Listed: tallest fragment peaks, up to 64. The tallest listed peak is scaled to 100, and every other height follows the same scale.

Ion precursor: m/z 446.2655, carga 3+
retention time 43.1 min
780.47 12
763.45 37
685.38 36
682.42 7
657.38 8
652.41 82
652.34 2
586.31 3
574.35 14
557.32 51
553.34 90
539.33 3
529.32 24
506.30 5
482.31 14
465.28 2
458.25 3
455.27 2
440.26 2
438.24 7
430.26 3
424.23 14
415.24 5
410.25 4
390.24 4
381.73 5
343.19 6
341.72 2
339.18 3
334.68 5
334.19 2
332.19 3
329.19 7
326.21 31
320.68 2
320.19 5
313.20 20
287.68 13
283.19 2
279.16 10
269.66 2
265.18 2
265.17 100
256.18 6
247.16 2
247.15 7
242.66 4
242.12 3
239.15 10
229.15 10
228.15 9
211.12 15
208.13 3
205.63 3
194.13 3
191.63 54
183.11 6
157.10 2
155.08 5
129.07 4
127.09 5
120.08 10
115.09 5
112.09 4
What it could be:
1. VRGPFQVARPPL: 50%
2. VRGPFQVARPPI: 50%
These differ only by I and L, which have the same mass.
Ion assignments, taking the likeliest candidate: 553.34 = y5 | 652.41 = y6 | 557.32 = b5 | 763.45 = y7-NH3 | 685.38 = b6 | 326.21 = y3 | 529.32 = a5 | 313.20 = b3 | 482.31 = y4 | 780.47 = y7 | 229.15 = y2 | 279.16 = b5^2 | 239.15 = b2-NH3 | 120.08 = b2-NH3^2 | 228.15 = internal AR | 657.38 = a6 | 343.19 = b6^2 | 256.18 = b2 | 506.30 = b9^2 | 155.08 = internal GP | 127.09 = internal GP-CO | 334.68 = b6-NH3^2 | 112.09 = R-NH3 immonium | 410.25 = b4 | 205.63 = b4^2 | 458.25 = internal RGPF | 157.10 = b3^2 | 440.26 = p-H2O^3 | 465.28 = y4-NH3 | 334.19 = b6-H2O^2 | 455.27 = internal QVAR

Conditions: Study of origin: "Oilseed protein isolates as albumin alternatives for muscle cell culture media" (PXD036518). Conditions of this sample: organism: Brassica napus; material: rapeseed protein isolate; extract: alkaline extraction, acid precipitation, soluble at pH 7.2, ultrafiltration 3 kDa. The proteins were cleaved with trypsin. Run on Orbitrap Exploris 480, fragmented with HCD.